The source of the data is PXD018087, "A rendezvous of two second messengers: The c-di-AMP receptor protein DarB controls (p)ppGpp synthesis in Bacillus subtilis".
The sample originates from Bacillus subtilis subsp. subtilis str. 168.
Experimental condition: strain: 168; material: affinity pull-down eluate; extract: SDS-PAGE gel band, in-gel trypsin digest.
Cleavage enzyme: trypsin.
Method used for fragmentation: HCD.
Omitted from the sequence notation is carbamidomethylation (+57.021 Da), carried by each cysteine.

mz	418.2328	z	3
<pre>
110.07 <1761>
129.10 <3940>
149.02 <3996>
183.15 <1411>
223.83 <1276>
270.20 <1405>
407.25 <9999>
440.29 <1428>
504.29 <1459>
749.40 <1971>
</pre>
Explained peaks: immonium H at 110.07 | y1-H2O at 129.10 | b2 at 270.20 | b3 at 407.25 | y4-CH4SO at 440.29 | y4 at 504.29 | b6 at 749.40
Shortlist:
* RLHINDPIM[+15.9949]K [80%]
Neutral mass: 1251.677 Da